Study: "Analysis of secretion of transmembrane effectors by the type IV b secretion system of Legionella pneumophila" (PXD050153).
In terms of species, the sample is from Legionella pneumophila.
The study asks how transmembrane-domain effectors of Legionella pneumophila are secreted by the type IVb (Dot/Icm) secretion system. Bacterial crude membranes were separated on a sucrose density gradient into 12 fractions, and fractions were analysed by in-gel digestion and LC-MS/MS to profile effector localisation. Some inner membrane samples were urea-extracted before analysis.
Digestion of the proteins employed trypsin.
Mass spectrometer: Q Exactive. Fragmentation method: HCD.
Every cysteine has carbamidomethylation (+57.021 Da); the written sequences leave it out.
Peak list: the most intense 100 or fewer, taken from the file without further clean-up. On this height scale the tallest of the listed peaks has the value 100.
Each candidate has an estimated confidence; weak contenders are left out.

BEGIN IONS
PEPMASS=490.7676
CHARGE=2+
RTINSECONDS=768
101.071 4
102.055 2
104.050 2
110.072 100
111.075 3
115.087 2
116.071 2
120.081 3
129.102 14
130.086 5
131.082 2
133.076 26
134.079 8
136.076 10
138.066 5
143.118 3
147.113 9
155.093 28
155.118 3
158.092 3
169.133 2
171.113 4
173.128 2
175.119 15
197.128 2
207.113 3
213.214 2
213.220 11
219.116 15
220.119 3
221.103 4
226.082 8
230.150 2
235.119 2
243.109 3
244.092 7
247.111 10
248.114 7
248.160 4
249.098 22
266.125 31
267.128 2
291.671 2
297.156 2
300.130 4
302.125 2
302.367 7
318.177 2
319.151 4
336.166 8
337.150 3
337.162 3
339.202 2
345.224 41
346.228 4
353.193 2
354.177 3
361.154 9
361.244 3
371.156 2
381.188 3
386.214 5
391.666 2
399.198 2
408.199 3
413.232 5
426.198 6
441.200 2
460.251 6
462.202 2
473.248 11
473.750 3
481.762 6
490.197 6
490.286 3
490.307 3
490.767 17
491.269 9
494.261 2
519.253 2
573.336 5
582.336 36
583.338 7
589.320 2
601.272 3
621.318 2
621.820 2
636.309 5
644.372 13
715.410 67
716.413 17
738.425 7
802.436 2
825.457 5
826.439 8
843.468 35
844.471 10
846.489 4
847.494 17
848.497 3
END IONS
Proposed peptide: HQAAIDGLR
Match confidence: 99%
Other contenders: none close
Elemental formula: C41H69N15O13
Calculated mass: 979.5199 Da
Share of listed intensity explained: 53%
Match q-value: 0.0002
Peptide ends: one end was not made by the enzyme
Peak assignments:
imm Q: 101.07
imm H: 110.07
imm H iso1: 111.08
internal GL-28: 143.12
y1-17: 158.09
internal GL: 171.11
y1: 175.12
b2-17: 249.10
b2: 266.13
b2 iso1: 267.13
b3-18: 319.15
b3: 337.16
y3: 345.22
y3 iso1: 346.23
b4: 408.20
y8-18^2+: 413.23
y4: 460.25
precursor-18^2+: 481.76
precursor^2+: 490.77
precursor^2+ iso1: 491.27
y5: 573.34
b6: 636.31
y6: 644.37
y7: 715.41
y7 iso1: 716.41
y8-18: 825.46
y8-17: 826.44
y8: 843.47
y8 iso1: 844.47